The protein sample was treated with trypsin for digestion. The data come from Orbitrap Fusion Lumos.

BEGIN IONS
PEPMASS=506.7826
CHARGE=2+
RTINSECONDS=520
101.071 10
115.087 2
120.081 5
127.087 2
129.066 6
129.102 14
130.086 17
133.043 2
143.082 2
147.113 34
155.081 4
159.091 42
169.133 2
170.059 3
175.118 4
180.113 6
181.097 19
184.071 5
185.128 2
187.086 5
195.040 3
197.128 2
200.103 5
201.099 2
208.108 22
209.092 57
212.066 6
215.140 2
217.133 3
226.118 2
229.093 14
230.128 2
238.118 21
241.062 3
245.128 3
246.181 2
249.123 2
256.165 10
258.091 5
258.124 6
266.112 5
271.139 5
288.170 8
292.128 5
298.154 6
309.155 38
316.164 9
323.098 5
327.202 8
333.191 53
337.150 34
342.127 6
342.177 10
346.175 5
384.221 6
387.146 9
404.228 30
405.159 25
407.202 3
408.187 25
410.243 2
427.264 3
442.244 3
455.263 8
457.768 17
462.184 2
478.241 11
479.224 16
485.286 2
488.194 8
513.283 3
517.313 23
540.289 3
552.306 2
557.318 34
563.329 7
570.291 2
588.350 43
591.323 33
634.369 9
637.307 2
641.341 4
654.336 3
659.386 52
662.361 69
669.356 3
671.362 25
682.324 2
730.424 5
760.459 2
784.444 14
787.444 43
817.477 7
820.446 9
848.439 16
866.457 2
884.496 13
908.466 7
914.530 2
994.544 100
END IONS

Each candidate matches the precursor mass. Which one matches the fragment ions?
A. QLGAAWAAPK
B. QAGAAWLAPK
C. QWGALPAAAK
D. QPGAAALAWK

QPGAAALAWK, labeled D. The matched b and y ions number 3 for A, 4 for B, 3 for C and 11 for D.

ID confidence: near certain, 99%
Annotated peaks: 101.071: a1, 115.087: int AA-CO, 127.087: int PG-CO, 129.066: int GA, 129.102: y1-H2O, 130.086: y1-NH3, 143.082: int AA, 147.113: y1, 155.081: int PG, 159.091: imm W, 185.128: int AL, 200.103: int GAA, 208.108: b2-H2O, 209.092: b2-NH3, 226.118: b2, 230.128: int AW-CO, 256.165: int AAL, 258.124: int AW, 266.112: b3-NH3, 271.139: int GAAA, 316.164: y2-NH3, 327.202: int AAAL, 333.191: y2, 337.150: b4-NH3, 404.228: y3, 407.202: b5-H2O, 408.187: b5-NH3, 442.244: int ALAW, 478.241: b6-H2O, 479.224: b6-NH3, 517.313: y4, 588.350: y5, 591.323: b7-H2O, 659.386: y6, 662.361: b8-H2O, 730.424: y7, 787.444: y8, 848.439: b9-H2O, 866.457: b9, 884.496: y9